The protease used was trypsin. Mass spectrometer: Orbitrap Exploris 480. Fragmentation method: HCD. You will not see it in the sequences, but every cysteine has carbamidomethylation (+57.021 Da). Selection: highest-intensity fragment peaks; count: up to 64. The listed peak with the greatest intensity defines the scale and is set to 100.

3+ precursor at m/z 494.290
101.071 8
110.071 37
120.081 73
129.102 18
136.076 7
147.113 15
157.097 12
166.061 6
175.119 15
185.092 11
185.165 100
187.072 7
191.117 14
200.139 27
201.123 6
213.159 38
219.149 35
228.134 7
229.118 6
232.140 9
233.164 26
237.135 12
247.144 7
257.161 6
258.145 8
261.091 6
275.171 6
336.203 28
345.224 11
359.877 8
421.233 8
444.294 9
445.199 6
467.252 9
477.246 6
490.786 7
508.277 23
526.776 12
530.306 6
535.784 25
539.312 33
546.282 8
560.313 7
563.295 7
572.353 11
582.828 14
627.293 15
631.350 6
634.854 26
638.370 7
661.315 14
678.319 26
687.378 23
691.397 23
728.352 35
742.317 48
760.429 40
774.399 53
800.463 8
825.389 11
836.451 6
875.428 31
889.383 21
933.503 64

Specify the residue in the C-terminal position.
Lysine (K).

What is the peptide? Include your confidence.
VLVVHPFAETIQK
Match probability: 98%
Competing matches: none

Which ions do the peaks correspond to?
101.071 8 imm(Q)
110.071 37 imm(H)
120.081 73 imm(F)
129.102 18 y1-H2O
136.076 7 unassigned
147.113 15 y1
157.097 12 unassigned
166.061 6 unassigned
175.119 15 unassigned
185.092 11 unassigned
185.165 100 a2
187.072 7 unassigned
191.117 14 unassigned
200.139 27 unassigned
201.123 6 unassigned
213.159 38 b2
219.149 35 unassigned
228.134 7 unassigned
229.118 6 unassigned
232.140 9 unassigned
233.164 26 unassigned
237.135 12 unassigned
247.144 7 unassigned
257.161 6 y2-H2O
258.145 8 y2-NH3
261.091 6 unassigned
275.171 6 y2
336.203 28 int VVH
345.224 11 unassigned
359.877 8 unassigned
421.233 8 unassigned
444.294 9 unassigned
445.199 6 unassigned
467.252 9 y8^2+
477.246 6 unassigned
490.786 7 unassigned
508.277 23 unassigned
526.776 12 y9-H2O^2+
530.306 6 unassigned
535.784 25 y9^2+
539.312 33 unassigned
546.282 8 unassigned
560.313 7 unassigned
563.295 7 unassigned
572.353 11 unassigned
582.828 14 unassigned
627.293 15 unassigned
631.350 6 unassigned
634.854 26 y11^2+
638.370 7 unassigned
661.315 14 unassigned
678.319 26 unassigned
687.378 23 unassigned
691.397 23 y12^2+
728.352 35 unassigned
742.317 48 unassigned
760.429 40 unassigned
774.399 53 unassigned
800.463 8 unassigned
825.389 11 unassigned
836.451 6 y7
875.428 31 unassigned
889.383 21 unassigned
933.503 64 y8

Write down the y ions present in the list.
y1, y2, y7, y8, y9, y11 and y12.